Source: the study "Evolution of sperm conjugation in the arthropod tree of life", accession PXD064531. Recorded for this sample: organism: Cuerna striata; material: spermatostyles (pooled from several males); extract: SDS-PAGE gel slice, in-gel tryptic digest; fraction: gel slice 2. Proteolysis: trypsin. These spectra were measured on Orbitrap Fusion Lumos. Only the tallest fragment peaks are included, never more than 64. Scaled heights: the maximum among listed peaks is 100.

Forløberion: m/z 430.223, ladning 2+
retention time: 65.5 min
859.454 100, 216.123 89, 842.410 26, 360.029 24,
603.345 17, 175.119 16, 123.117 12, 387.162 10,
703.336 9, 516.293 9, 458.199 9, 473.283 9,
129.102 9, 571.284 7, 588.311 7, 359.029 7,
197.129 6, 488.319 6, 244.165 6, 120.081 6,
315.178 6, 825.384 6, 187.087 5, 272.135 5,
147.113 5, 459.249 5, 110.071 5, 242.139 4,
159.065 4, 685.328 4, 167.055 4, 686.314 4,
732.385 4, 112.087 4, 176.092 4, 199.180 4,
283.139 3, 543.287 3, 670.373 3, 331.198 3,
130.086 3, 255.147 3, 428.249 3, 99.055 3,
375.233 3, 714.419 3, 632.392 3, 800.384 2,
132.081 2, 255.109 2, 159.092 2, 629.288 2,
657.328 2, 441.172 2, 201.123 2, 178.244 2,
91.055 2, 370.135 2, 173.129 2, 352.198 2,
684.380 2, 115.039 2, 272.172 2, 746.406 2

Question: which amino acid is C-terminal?
Arginine, R.

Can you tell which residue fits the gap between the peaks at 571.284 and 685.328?
Delta = 114.044; match: asparagine (N) (residue mass 114.043).

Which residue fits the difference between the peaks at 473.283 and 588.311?
Gap of 115.028 observed, consistent with residue mass 115.027 for aspartate (D).

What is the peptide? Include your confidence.
RDDALNR, almost certain, 99%

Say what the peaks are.
| m/z | ion |
|---|---|
| 112.09 | Imm-R-NH3 |
| 175.12 | y1 |
| 255.11 | b2-NH3 |
| 272.14 | b2 |
| 370.14 | b3-NH3 |
| 387.16 | b3 |
| 441.17 | b4-NH3 |
| 458.20 | b4 |
| 473.28 | y4 |
| 543.29 | a5 |
| 571.28 | b5 |
| 588.31 | y5 |
| 657.33 | a6 |
| 685.33 | b6 |
| 686.31 | y6-NH3 |
| 703.34 | y6 |

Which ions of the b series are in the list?
b2, b3, b4, b5 and b6.